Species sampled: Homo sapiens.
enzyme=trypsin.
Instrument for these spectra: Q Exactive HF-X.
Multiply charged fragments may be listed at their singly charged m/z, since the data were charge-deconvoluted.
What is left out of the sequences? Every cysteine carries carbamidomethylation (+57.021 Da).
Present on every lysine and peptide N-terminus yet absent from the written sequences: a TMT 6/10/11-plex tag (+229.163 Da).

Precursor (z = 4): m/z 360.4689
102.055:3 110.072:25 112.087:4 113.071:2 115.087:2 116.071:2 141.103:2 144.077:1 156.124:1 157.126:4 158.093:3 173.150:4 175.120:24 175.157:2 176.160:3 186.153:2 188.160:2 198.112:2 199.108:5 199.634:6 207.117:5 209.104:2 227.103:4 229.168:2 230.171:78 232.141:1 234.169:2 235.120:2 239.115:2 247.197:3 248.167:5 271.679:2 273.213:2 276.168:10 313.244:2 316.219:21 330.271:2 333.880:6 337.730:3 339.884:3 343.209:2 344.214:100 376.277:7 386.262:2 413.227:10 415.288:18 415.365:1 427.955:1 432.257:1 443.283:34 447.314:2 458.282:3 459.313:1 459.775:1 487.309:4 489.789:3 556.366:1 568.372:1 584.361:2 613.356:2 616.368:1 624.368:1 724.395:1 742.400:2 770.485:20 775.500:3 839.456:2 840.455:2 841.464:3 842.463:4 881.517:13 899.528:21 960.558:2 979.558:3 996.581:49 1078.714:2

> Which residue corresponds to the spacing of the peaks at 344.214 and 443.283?
They sit 99.069 apart, and that matches valine (V) (residue mass 99.068).

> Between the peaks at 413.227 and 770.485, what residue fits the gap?
Observed difference: 357.258. Matching residue: lysine (K) with a TMT 6/10/11-plex tag. Residue mass: 357.258.

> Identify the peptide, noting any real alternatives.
{"NVPEKHTR": 0.99}

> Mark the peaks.
175.120 → y1
276.168 → y2
413.227 → y3
207.117 → y3++
770.485 → y4
899.528 → y5
996.581 → y6
344.214 → b1
443.283 → b2
158.093 → y1-NH3
198.112 → y3-H2O++
881.517 → y5-H2O
979.558 → y6-NH3
489.789 → y6-H2O++
624.368 → b7-NH3++
316.219 → a1
415.288 → a2
199.108 → int PE-CO
227.103 → int PE
239.115 → int HT
459.313 → int EK-CO
487.309 → int EK
584.361 → int PEK
102.055 → imm. E
110.072 → imm. H
112.087 → imm. R-NH3
230.171 → intact tag

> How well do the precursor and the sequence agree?
Calculated m/z: 360.4687; error: +0.5 ppm.